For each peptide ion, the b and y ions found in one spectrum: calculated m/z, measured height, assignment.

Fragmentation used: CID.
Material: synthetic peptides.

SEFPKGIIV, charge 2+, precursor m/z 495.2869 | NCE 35
217.082	39	b2
231.170	13	y2
265.189	1	y5^2+
295.153	1	b5^2+
313.715	1	y6^2+
364.150	24	b3
380.205	1	b7^2+
387.250	15	y7^2+
401.276	3	y4
436.747	79	b8^2+
451.771	1	y8^2+
461.203	10	b4
529.371	6	y5
589.298	1	b5
626.424	41	y6
646.320	1	b6
759.404	35	b7
773.492	70	y7
872.488	100	b8

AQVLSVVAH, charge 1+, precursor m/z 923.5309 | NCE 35
299.171	24	b3
326.182	54	y3
412.255	26	b4
425.251	28	y4
499.287	16	b5
512.283	49	y5
598.356	72	b6
625.367	43	y6
697.424	81	b7
724.435	29	y7
768.461	100	b8
852.494	2	y8

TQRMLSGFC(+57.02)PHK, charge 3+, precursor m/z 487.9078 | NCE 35
142.589	1	y2^2+
147.113	9	y1
191.116	3	y3^2+
193.611	5	b3^2+
230.114	8	b2
259.131	6	b4^2+
271.131	10	y4^2+
284.172	14	y2
315.673	11	b5^2+
344.665	14	y5^2+
359.189	12	b6^2+
373.176	43	y6^2+
381.224	39	y3
386.215	11	b3
387.700	7	b7^2+
416.692	66	y7^2+
461.234	28	b8^2+
473.234	45	y8^2+
517.255	25	b4
541.250	60	b9^2+
541.255	60	y4
589.776	2	b10^2+
616.805	100	y10^2+
630.339	43	b5
658.305	69	b11^2+
680.834	23	y11^2+
688.324	24	y5
717.371	19	b6
745.345	47	y6
774.393	25	b7
832.377	45	y7
921.461	10	b8
945.461	3	y8
1076.502	1	y9
1081.492	5	b9

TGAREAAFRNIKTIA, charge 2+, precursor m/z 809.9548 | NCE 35
304.187	1	y3
329.169	3	b7^2+
386.215	9	b4
402.704	1	b8^2+
408.259	6	y7^2+
432.282	6	y4
480.754	2	b9^2+
515.257	13	b5
517.311	5	y9^2+
537.776	33	b10^2+
552.830	7	y10^2+
594.318	10	b11^2+
617.351	9	y11^2+
657.331	25	b7
658.365	63	b12^2+
659.409	23	y6
695.402	20	y12^2+
708.889	22	b13^2+
759.431	10	y14^2+
765.431	100	b14^2+
804.400	2	b8
960.501	11	b9
962.578	9	y8
1033.615	13	y9
1074.544	3	b10
1104.652	31	y10
1187.628	9	b11
1233.695	26	y11
1315.723	1	b12
1389.796	1	y12
1416.771	2	b13

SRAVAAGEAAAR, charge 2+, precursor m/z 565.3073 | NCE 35
175.119	3	y1
244.140	6	b2
246.156	1	y2
278.664	1	b6^2+
307.174	1	b7^2+
315.178	2	b3
317.193	1	y3
323.169	1	y7^2+
358.688	1	y8^2+
388.230	6	y4
407.214	21	b9^2+
408.222	4	y9^2+
414.246	1	b4
442.733	2	b10^2+
443.741	5	y10^2+
478.251	4	b11^2+
485.283	3	b5
517.273	3	y5
521.791	7	y11^2+
556.320	100	b6
574.294	2	y6
613.342	1	b7
645.331	4	y7
716.369	6	y8
742.384	6	b8
813.421	5	b9
815.437	7	y9
884.458	2	b10
886.474	9	y10
955.496	4	b11
1042.575	1	y11

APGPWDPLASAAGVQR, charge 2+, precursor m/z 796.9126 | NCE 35
226.119	1	b3
303.178	1	y2
323.171	1	b4
380.209	1	y8^2+
402.246	1	y3
436.751	1	y9^2+
459.267	6	y4
485.277	1	y10^2+
509.251	3	b5
530.305	5	y5
601.342	6	y6
624.278	29	b6
635.831	1	y12^2+
684.357	13	y13^2+
688.374	15	y7
712.868	20	y14^2+
721.330	1	b7
759.411	10	y8
761.394	16	y15^2+
834.414	3	b8
872.495	4	y9
905.452	4	b9
969.548	100	y10
992.484	1	b10
1063.521	1	b11
1084.575	15	y11
1134.558	1	b12
1191.579	1	b13
1270.654	3	y12
1290.648	1	b14
1367.707	2	y13
1418.706	1	b15
1424.728	7	y14
1521.781	1	y15

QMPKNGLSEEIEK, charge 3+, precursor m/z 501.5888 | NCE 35
147.113	1	y1
195.123	1	y3^2+
243.131	5	b4^2+
260.106	5	b2
276.155	3	y2
300.152	1	b5^2+
324.166	1	y5^2+
357.159	1	b3
367.682	16	y6^2+
385.205	3	b7^2+
389.239	4	y3
424.224	3	y7^2+
428.721	2	b8^2+
452.735	2	y8^2+
485.254	3	b4
493.242	10	b9^2+
509.756	1	y9^2+
518.282	6	y4
557.763	1	b10^2+
573.804	3	y10^2+
599.297	1	b5
614.306	3	b11^2+
622.330	100	y11^2+
647.325	9	y5
656.318	1	b6
678.827	3	b12^2+
687.850	2	y12^2+
734.357	41	y6
769.403	1	b7
847.441	1	y7
856.435	1	b8
904.462	2	y8
985.477	1	b9
1018.505	1	y9
1227.604	1	b11

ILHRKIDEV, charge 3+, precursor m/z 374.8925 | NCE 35
118.086	5	y1
227.175	13	b2
247.129	3	y2
260.671	1	b4^2+
324.719	6	b5^2+
364.234	3	b3
380.222	1	y6^2+
381.261	1	b6^2+
438.774	30	b7^2+
448.751	86	y7^2+
475.240	1	y4
503.296	100	b8^2+
505.293	66	y8^2+
520.335	1	b4
603.335	1	y5
648.430	1	b5
759.436	1	y6
761.514	1	b6

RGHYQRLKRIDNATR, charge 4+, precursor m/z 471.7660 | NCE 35
172.089	1	b4^3+
175.119	9	y1
176.098	2	b3^2+
214.130	1	b2
214.775	1	b5^3+
231.127	1	y4^2+
257.630	2	b4^2+
266.809	1	b6^3+
276.167	3	y2
282.491	1	y7^3+
304.503	1	b7^3+
321.659	3	b5^2+
325.189	1	y8^3+
345.182	1	y6^2+
347.202	9	b8^3+
347.204	9	y3
351.189	14	b3
362.884	1	y9^3+
399.236	22	b9^3+
399.710	22	b6^2+
414.918	6	y10^3+
423.233	6	y7^2+
436.930	7	b10^3+
457.604	21	y11^3+
461.247	100	y4
475.272	9	b11^3+
487.281	6	y8^2+
511.958	12	y12^3+
513.287	14	b12^3+
514.252	8	b4
520.299	8	b8^2+
536.966	12	b13^3+
543.823	13	y9^2+
557.645	16	y13^3+
570.648	24	b14^3+
576.274	28	y5
576.652	28	y14^3+
598.350	5	b9^2+
621.873	1	y10^2+
642.311	4	b5
654.892	1	b10^2+
689.358	7	y6
712.405	1	b11^2+
767.434	1	y12^2+
769.427	1	b12^2+
798.412	1	b6
804.945	1	b13^2+
845.459	1	y7
864.474	1	y14^2+
911.496	1	b7
1039.591	1	b8
1086.638	1	y9

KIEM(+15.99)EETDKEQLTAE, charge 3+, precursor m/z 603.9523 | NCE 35
186.118	1	b3^2+
219.098	6	y2
242.186	1	b2
320.145	5	y3
324.157	1	b5^2+
371.229	1	b3
388.678	1	b6^2+
409.716	1	y7^2+
433.229	4	y4
439.202	1	b7^2+
467.230	1	y8^2+
496.716	1	b8^2+
517.754	1	y9^2+
518.264	1	b4
561.288	3	y5
582.275	1	y10^2+
625.284	3	b10^2+
647.307	1	b5
689.314	15	b11^2+
690.330	3	y6
745.856	36	b12^2+
776.349	2	b6
784.835	1	y13^2+
796.380	73	b13^2+
818.425	1	y7
831.898	100	b14^2+
841.377	1	y14^2+
877.397	1	b7
933.452	1	y8
992.424	1	b8
1034.500	1	y9
1120.519	1	b9
1163.543	1	y10
1249.562	1	b10
1292.585	1	y11